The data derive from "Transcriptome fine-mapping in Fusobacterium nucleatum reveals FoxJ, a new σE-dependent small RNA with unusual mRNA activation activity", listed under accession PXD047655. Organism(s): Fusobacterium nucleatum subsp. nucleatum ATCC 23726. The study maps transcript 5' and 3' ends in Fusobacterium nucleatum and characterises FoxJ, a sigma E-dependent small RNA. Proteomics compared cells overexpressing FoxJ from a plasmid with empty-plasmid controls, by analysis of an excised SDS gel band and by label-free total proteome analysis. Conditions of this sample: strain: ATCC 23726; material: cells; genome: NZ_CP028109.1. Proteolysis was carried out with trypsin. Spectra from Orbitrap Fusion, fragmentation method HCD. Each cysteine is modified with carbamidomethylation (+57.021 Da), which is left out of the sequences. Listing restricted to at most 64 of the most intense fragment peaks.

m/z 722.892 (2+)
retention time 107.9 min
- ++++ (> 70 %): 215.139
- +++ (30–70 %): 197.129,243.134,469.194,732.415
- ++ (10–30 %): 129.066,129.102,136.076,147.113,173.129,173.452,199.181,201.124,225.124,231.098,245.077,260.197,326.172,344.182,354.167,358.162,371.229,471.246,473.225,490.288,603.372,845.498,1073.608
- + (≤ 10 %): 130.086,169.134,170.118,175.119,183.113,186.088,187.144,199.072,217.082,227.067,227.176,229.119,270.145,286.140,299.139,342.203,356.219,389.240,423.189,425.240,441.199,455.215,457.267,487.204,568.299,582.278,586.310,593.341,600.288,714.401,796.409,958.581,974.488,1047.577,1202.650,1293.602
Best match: EIEDLIEITEIK - near certain
Calculated mass: 1443.7708 Da; Intensity explained: 71%; Backbone bonds with an ion: 10 of 11; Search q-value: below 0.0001; Taxon: Fusobacterium nucleatum; Precursor neutral mass: 1443.769 Da; Stretches of unproven order: E1-I2
Annotation: y1-18 (129.102), y1-17 (130.086), y1 (147.113), internal-LI-28 (199.181), internal-DL-28 (201.124), a2 (215.139), internal-ED-28 (217.082), b2-18 (225.124), internal-ED-18 (227.067), internal-LI (227.176), internal-DL (229.119), internal-TE (231.098), b2 (243.134), internal-ED (245.077), y2 (260.197), internal-DLI (342.203), a3 (344.182), b3-18 (354.167), internal-LIE (356.219), internal-IED (358.162), y3-18 (371.229), y3 (389.240), internal-IEIT (457.267), b4-18 (469.194), internal-IEDL (471.246), internal-EITE (473.225), b4 (487.204), y4 (490.288), b5-18 (582.278), b5 (600.288), y5 (603.372), y6-18 (714.401), y6 (732.415), y7 (845.498), y8 (958.581), y9 (1073.608), y10 (1202.650)